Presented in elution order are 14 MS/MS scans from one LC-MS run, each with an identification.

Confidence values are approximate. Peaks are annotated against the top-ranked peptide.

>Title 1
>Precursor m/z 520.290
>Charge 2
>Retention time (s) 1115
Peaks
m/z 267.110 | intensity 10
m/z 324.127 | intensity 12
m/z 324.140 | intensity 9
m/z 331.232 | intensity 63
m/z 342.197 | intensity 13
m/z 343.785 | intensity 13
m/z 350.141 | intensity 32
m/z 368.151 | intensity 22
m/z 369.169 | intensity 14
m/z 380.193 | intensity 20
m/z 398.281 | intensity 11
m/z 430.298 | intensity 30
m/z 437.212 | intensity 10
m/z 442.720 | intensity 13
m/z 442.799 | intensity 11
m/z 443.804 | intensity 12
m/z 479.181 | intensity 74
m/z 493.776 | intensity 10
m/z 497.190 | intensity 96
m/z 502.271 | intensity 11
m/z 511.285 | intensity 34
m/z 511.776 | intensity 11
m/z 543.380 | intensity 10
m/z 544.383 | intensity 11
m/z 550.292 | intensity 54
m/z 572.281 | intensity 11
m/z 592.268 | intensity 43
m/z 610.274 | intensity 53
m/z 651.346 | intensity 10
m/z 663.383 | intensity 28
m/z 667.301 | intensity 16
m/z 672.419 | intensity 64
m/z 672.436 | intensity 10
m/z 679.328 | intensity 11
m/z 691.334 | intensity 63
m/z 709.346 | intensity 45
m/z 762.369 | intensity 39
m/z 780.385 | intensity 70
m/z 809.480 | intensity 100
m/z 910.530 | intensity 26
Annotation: 331.232 (y3) | 342.197 (internal EIV) | 350.141 (b3-H2O) | 368.151 (b3) | 430.298 (y4) | 479.181 (b4-H2O) | 497.190 (b4) | 511.285 (prec-H2O++) | 511.776 (prec-NH3++) | 543.380 (y5) | 592.268 (b5-H2O) | 610.274 (b5) | 672.436 (y6) | 691.334 (b6-H2O) | 709.346 (b6) | 762.369 (b7-H2O) | 780.385 (b7) | 809.480 (y7) | 910.530 (y8)
Sequences that fit:
  ETHEIVALK (prob. 98%)

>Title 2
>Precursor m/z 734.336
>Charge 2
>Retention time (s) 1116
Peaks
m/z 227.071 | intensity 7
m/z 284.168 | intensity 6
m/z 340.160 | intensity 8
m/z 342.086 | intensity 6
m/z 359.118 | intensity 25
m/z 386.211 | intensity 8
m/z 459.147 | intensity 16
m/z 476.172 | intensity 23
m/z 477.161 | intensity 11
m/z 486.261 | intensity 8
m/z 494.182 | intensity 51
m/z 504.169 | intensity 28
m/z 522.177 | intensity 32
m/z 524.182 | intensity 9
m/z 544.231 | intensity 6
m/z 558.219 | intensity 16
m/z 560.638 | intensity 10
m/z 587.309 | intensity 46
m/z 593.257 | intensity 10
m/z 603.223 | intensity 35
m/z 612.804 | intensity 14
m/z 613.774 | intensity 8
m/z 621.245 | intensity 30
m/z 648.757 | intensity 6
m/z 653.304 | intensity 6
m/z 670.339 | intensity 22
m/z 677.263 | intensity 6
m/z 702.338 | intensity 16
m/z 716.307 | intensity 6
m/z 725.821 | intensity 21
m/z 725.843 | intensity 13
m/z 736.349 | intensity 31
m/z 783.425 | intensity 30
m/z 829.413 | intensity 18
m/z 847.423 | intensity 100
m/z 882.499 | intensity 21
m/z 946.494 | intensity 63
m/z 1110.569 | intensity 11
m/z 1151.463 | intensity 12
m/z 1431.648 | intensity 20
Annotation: 284.168 (y2) | 340.160 (internal TTH) | 342.086 (b3-NH3) | 359.118 (b3) | 486.261 (y4) | 494.182 (a4) | 504.169 (b4-H2O) | 522.177 (b4) | 587.309 (y5) | 621.245 (b5) | 702.338 (prec-CH4SO++) | 716.307 (b6-H2O) | 725.821 (prec-NH3++) | 783.425 (y7-CH4SO) | 829.413 (y7-H2O) | 847.423 (y7) | 882.499 (y8-CH4SO) | 946.494 (y8)
Sequences that fit:
  EDNYVIM(+15.99)TTTHK (prob. 99%)

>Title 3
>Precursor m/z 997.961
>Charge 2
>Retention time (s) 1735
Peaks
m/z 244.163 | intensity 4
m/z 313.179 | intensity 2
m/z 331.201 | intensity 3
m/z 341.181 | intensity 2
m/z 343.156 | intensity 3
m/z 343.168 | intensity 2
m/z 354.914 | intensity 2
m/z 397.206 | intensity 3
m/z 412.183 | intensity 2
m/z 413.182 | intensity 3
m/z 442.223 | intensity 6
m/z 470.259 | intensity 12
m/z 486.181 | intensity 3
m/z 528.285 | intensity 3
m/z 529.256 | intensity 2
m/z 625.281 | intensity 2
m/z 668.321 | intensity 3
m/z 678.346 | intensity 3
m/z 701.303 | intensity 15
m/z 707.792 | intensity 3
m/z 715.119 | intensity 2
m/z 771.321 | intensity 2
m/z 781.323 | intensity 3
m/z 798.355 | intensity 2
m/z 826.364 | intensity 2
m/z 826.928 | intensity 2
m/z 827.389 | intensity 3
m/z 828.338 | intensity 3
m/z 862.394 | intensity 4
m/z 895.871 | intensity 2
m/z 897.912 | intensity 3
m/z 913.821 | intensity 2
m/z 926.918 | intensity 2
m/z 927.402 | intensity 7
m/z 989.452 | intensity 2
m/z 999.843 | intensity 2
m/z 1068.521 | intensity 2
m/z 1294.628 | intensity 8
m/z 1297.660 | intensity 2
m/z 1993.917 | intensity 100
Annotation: 244.163 (y2) | 343.156 (b4) | 442.223 (b5) | 470.259 (y4) | 529.256 (b6) | 701.303 (b8) | 798.355 (b9) | 862.394 (y18++) | 897.912 (y19++) | 927.402 (b10) | 989.452 (prec-NH3++) | 1068.521 (y11) | 1294.628 (y13)
Sequences that fit:
  AEAAVSGDPEAPGSNTAPEPK (prob. 99%)

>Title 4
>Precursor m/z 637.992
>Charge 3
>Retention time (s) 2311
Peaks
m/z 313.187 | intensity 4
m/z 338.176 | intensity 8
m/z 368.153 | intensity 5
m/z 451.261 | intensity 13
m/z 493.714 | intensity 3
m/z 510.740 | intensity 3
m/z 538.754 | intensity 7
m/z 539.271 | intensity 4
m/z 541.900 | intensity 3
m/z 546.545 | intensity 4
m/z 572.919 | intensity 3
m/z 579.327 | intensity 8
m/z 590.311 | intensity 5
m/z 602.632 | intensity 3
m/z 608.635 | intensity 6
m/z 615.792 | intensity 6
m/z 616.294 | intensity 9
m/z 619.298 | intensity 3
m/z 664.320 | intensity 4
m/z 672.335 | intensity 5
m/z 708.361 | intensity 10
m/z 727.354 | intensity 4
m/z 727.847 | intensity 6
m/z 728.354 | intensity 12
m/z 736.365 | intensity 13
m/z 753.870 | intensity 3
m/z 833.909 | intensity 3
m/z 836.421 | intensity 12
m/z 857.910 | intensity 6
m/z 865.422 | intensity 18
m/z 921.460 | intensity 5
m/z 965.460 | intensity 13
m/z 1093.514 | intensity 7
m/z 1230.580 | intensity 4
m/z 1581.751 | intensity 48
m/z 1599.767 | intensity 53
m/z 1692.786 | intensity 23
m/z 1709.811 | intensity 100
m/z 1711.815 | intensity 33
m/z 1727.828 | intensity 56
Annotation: 313.187 (b3) | 338.176 (y2) | 451.261 (y3) | 538.754 (y8-NH3++) | 579.327 (y4) | 615.792 (y9++) | 672.335 (y10++) | 708.361 (y5) | 727.354 (y11-H2O++) | 727.847 (y11-NH3++) | 736.365 (y11++) | 836.421 (y6) | 965.460 (y7) | 1093.514 (y8) | 1230.580 (y9) | 1581.751 (y12-H2O) | 1599.767 (y12) | 1709.811 (y13-H2O) | 1727.828 (y13)
Sequences that fit:
  ALQQQLHQEQEQLYR (prob. 99%)

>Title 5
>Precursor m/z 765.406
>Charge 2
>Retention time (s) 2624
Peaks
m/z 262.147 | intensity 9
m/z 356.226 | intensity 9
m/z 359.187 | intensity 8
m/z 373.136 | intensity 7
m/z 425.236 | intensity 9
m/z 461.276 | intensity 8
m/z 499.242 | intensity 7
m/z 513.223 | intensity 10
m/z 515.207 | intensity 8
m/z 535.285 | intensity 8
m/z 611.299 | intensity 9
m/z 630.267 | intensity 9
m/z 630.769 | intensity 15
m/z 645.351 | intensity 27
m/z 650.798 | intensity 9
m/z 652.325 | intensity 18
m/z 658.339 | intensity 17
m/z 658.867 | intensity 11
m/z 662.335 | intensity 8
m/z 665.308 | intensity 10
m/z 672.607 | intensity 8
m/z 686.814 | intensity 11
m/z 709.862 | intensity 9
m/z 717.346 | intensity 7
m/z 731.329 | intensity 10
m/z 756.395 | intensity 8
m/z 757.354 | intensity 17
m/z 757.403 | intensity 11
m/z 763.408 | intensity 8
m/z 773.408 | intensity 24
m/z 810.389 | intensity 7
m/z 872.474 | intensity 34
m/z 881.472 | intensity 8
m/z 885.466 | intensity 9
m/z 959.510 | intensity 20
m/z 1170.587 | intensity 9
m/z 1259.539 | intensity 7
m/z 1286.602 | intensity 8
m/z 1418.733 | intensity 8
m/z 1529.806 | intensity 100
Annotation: 425.236 (b4-H2O) | 535.285 (y10-H2O++) | 645.351 (y6) | 652.325 (y12++) | 658.339 (b6) | 756.395 (prec-H2O++) | 757.403 (b7) | 773.408 (y7) | 872.474 (y8) | 885.466 (b8) | 959.510 (y9) | 1286.602 (y12-NH3) | 1529.806 (prec)
Sequences that fit:
  LISEQSVQGNLVDK (prob. 90%)

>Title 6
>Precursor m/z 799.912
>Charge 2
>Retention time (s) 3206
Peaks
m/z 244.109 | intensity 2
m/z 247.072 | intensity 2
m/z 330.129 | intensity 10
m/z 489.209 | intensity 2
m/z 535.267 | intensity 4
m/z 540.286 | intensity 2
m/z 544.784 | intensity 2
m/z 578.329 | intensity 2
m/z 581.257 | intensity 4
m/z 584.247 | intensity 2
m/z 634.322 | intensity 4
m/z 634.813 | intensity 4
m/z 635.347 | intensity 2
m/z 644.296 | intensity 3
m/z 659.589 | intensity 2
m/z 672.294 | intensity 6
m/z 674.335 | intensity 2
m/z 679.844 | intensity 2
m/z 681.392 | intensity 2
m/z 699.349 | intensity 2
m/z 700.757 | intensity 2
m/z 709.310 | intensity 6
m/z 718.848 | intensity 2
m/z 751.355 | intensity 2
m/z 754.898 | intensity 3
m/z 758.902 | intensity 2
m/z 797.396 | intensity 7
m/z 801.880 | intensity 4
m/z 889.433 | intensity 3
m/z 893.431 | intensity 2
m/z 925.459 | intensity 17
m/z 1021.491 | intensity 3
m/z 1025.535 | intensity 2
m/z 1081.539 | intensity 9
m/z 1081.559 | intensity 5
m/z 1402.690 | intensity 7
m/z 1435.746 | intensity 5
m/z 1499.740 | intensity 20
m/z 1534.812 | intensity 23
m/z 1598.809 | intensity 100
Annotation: 578.329 (b6) | 581.257 (y5) | 709.310 (y6) | 893.431 (y8) | 1021.491 (y9) | 1402.690 (y13) | 1435.746 (y14-CH4SO) | 1499.740 (y14) | 1598.809 (prec)
Sequences that fit:
  VPGPVQQALQSAEM(+15.99)K (prob. 90%)
Further peaks fit a co-eluting peptide: AEEWGVQYVETSAK [z=2] - 330.129 (b3) | 535.267 (y5) | 672.294 (b6) | 797.396 (y7) | 925.459 (y8) | 1081.539 (y10)

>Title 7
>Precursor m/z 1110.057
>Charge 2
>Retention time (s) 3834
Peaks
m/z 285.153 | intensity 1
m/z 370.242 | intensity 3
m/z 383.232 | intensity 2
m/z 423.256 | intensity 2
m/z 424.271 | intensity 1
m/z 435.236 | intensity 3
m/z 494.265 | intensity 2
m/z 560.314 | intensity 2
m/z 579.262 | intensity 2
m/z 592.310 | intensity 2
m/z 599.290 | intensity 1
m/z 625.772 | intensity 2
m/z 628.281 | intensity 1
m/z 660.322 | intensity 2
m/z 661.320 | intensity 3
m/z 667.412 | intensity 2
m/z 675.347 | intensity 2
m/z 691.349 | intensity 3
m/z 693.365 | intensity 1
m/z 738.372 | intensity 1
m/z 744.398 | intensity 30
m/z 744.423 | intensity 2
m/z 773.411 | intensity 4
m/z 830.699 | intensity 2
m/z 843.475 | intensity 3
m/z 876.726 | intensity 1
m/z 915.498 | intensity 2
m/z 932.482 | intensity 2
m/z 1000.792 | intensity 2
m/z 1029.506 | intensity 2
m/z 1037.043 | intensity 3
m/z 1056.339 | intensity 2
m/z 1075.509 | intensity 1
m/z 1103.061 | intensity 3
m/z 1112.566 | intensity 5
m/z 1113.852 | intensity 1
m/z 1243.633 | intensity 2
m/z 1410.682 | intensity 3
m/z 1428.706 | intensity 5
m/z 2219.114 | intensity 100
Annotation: 285.153 (internal NVA) | 423.256 (y3) | 560.314 (y4) | 660.322 (b6-H2O) | 661.320 (b6-NH3) | 744.398 (y6) | 773.411 (b7-H2O) | 843.475 (y7) | 1410.682 (y13-H2O) | 1428.706 (y13) | 2219.114 (prec)
Sequences that fit:
  TVSYQVIGEDNVAVPSHLYK (prob. 90%)

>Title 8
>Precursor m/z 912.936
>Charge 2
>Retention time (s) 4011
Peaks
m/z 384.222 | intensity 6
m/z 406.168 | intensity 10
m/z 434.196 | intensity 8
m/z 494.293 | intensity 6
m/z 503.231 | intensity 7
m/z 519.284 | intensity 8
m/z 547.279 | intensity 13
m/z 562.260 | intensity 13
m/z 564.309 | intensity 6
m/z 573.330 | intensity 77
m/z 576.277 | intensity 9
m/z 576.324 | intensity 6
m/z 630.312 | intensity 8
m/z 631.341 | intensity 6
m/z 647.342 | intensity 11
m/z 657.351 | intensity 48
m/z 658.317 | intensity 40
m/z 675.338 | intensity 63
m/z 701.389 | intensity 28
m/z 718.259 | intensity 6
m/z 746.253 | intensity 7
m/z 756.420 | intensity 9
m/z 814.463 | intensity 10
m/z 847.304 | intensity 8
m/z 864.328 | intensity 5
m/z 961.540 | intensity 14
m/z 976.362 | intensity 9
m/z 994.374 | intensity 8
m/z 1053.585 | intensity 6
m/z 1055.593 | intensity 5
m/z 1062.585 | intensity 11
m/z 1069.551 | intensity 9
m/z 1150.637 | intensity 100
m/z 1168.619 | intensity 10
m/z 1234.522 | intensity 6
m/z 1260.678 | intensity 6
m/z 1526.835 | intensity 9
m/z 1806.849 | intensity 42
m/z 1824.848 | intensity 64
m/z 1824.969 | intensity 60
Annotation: 573.330 (y5) | 701.389 (y6) | 746.253 (b6-NH3) | 814.463 (y7) | 847.304 (b7-NH3) | 864.328 (b7) | 961.540 (y8) | 994.374 (b8-NH3) | 1062.585 (y9) | 1234.522 (b10-H2O) | 1824.848 (prec)
Sequences that fit:
  QFNDEETFLQPSLTR (prob. 90%)

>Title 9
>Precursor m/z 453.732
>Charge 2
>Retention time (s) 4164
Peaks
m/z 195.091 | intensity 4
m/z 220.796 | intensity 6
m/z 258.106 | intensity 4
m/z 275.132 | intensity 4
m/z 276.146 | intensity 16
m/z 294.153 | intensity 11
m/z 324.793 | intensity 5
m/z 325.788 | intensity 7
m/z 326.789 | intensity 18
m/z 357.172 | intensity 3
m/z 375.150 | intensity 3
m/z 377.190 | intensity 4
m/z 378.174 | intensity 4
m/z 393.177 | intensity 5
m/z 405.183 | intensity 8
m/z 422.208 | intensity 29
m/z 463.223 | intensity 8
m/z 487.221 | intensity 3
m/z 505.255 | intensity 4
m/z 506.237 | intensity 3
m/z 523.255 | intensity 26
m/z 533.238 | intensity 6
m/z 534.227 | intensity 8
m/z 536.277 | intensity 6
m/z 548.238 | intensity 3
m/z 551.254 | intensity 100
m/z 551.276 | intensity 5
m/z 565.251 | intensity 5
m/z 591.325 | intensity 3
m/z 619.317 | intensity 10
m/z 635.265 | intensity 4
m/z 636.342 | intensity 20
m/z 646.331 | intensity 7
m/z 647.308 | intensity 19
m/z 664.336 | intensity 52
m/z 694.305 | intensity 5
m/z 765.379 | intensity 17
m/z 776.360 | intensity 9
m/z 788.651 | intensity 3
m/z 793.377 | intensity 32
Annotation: 294.153 (y2) | 405.183 (y3-NH3) | 422.208 (y3) | 533.238 (y4-H2O) | 534.227 (y4-NH3) | 551.254 (y4) | 646.331 (y5-H2O) | 647.308 (y5-NH3) | 664.336 (y5) | 776.360 (y6-NH3) | 793.377 (y6)
Sequences that fit:
  LEIEQM(+15.99)K (prob. 99%)

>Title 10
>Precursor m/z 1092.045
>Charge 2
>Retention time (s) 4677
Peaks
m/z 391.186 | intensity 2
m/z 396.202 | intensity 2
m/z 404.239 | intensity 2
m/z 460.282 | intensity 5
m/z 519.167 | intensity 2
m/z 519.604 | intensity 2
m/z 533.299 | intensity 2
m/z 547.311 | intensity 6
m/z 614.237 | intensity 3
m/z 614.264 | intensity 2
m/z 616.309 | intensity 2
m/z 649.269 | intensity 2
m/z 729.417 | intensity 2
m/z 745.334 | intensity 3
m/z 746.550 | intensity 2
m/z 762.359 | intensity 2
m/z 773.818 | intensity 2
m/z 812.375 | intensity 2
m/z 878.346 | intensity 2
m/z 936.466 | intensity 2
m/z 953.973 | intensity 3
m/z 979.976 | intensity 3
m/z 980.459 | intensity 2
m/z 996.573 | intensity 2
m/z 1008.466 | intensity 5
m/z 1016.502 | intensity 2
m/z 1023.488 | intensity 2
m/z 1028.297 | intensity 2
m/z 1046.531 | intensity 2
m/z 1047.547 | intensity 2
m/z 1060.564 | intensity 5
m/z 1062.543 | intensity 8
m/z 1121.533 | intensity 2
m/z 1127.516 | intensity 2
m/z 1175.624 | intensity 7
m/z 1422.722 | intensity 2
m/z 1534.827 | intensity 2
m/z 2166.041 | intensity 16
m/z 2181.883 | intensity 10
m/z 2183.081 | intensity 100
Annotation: 460.282 (y4) | 547.311 (y5) | 649.269 (b5) | 729.417 (y7-H2O) | 745.334 (b6-NH3) | 762.359 (b6) | 953.973 (y17++) | 980.459 (a8) | 1008.466 (b8) | 1062.543 (y10) | 1121.533 (b9) | 1175.624 (y11) | 1534.827 (y14) | 2183.081 (prec)
Sequences that fit:
  YLNEELM(+15.99)VLNSNSISLTAR (prob. 90%)

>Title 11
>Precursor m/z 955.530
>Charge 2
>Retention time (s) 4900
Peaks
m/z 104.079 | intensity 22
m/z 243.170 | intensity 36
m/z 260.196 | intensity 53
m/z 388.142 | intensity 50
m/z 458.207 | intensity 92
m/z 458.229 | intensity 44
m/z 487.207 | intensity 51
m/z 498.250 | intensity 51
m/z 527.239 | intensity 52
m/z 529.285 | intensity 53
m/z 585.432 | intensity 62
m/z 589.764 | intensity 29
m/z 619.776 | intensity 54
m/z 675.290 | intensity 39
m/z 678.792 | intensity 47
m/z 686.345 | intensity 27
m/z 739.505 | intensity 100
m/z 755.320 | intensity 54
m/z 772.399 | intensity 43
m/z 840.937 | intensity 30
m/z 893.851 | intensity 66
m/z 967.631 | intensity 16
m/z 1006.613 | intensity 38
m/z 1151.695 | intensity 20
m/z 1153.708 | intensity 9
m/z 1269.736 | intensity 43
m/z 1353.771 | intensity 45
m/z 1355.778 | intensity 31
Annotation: 243.170 (y2-NH3) | 260.196 (y2) | 388.142 (internal SDAN) | 585.432 (y5) | 739.505 (y7) | 1353.771 (y13)
Sequences that fit:
  TLDQVSDANNIPGLLVLK (prob. 90%)

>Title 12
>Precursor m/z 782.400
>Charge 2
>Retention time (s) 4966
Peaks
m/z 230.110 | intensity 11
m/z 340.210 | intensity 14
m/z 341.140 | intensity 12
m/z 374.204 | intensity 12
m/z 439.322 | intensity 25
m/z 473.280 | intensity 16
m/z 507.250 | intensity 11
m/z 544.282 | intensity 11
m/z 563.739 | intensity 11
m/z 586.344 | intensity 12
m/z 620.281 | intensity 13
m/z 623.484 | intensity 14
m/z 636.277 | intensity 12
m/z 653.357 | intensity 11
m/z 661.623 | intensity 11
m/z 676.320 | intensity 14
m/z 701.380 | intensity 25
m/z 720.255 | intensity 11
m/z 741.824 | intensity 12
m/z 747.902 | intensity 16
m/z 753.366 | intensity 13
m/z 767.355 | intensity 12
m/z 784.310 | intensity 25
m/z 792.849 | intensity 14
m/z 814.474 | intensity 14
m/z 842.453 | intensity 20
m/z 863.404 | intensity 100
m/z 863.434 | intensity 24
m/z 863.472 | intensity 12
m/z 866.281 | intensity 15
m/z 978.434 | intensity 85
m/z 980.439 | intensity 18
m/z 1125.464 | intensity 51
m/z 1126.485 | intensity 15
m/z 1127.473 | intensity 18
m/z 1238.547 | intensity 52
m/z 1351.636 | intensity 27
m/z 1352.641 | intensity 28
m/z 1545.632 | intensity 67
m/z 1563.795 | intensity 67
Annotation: 374.204 (internal ILM(+15.99)) | 439.322 (b4) | 676.320 (y11++) | 701.380 (b6) | 863.404 (y7) | 978.434 (y8) | 1125.464 (y9) | 1238.547 (y10) | 1351.636 (y11) | 1352.641 (y11 isotope)
Sequences that fit:
  LVILM(+15.99)DPFEDDLK (prob. 90%)

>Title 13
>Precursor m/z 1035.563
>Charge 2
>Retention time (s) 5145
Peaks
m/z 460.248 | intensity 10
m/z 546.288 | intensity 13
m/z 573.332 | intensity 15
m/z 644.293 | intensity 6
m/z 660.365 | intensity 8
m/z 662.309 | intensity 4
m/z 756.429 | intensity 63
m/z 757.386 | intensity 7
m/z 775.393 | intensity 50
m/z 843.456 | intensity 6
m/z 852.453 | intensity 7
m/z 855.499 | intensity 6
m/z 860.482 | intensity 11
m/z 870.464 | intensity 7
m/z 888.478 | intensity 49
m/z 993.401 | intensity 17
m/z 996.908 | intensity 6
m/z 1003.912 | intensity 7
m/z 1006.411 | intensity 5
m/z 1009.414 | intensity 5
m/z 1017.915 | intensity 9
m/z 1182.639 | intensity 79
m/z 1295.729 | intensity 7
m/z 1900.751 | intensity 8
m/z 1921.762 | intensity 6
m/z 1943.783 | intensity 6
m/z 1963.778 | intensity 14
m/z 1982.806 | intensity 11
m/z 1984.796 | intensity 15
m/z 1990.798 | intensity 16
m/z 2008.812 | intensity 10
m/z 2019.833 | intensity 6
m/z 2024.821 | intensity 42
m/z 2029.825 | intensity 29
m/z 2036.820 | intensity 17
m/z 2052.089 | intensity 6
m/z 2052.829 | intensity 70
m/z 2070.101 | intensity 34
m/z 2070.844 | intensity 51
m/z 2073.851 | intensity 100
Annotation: 460.248 (b4) | 546.288 (y5) | 573.332 (b5) | 660.365 (b6) | 756.429 (y7) | 757.386 (b7-H2O) | 775.393 (b7) | 855.499 (y8) | 860.482 (a8) | 870.464 (b8-H2O) | 888.478 (b8) | 1182.639 (y11) | 1295.729 (y12) | 2070.101 (prec)
Sequences that fit:
  IAQFLSDIPETVPLSAVNR (prob. 90%)

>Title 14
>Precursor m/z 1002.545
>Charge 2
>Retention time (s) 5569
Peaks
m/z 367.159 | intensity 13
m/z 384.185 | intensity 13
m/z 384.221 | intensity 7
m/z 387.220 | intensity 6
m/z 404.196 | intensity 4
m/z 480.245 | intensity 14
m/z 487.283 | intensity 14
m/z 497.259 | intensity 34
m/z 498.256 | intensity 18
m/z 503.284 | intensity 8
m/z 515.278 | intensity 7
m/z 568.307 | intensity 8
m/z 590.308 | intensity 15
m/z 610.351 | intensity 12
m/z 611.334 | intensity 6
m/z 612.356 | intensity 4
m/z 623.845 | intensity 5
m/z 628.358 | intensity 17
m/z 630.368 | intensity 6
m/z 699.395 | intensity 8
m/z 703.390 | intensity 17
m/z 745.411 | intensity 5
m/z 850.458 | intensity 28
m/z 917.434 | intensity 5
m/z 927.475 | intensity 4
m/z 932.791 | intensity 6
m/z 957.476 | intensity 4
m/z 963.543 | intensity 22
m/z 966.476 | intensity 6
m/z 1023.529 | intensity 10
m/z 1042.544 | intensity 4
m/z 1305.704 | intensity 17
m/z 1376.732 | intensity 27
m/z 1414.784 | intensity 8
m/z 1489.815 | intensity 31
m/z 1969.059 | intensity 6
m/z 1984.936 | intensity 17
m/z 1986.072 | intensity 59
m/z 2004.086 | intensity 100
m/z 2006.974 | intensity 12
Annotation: 384.185 (b4-H2O) | 387.220 (internal ATTI) | 487.283 (a5) | 497.259 (b5-H2O) | 498.256 (b5-NH3) | 503.284 (y4) | 515.278 (b5) | 590.308 (y5) | 610.351 (b6-H2O) | 611.334 (b6-NH3) | 628.358 (b6) | 699.395 (b7) | 703.390 (y6) | 745.411 (y13++) | 850.458 (y7) | 963.543 (y8) | 1023.529 (b10-H2O) | 1305.704 (y11) | 1376.732 (y12) | 1414.784 (b13) | 1489.815 (y13) | 2004.086 (prec)
Sequences that fit:
  QATTIIADNIIFLSDQIK (prob. 90%)

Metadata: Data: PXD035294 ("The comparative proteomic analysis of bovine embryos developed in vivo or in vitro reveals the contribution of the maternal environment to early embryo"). This sample is of Bos taurus origin. The sample: material: pool of 4 embryos; time: 4-6 cell stage. Cleaved with trypsin. For these measurements the instrument was timsTOF.